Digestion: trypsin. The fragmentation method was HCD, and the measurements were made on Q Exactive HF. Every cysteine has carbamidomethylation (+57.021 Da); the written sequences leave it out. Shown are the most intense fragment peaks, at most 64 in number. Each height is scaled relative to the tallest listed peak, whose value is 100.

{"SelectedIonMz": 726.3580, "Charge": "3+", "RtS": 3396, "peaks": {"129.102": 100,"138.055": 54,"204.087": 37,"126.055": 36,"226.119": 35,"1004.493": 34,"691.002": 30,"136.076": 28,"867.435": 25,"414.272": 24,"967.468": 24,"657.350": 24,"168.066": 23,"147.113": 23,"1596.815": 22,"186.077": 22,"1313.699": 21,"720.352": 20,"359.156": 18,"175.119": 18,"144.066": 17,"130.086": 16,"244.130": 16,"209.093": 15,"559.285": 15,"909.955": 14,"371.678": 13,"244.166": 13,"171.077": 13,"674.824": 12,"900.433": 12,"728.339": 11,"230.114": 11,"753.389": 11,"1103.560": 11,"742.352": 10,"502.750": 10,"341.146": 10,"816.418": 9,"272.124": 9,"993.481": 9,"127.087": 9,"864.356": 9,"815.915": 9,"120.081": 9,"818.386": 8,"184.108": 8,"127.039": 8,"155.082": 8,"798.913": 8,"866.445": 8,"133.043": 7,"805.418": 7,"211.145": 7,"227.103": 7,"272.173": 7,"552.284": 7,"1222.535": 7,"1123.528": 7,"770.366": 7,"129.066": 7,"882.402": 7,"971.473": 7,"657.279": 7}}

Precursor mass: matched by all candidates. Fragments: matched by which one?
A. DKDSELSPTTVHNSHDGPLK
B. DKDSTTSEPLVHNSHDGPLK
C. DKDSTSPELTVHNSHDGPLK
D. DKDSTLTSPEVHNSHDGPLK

Candidate B, DKDSTTSEPLVHNSHDGPLK.

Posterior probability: 0.99
Peak labels:
y1-H2O	129.102
y1-NH3	130.086
y1	147.113
b3-H2O++	171.077
b2-H2O	226.119
b2-NH3	227.103
b2	244.130
b3-H2O	341.146
b3	359.156
y4	414.272
y9++	502.750
y10++	552.284
y12++	657.350
precursor-H2O+++	720.352
y7	753.389
y15++	815.915
y15++ 13C	816.418
b8	864.356
y16++	866.445
y8	867.435
b16++	882.402
y17++	909.955
y18++	967.468
y9	1004.493
y10	1103.560
y12	1313.699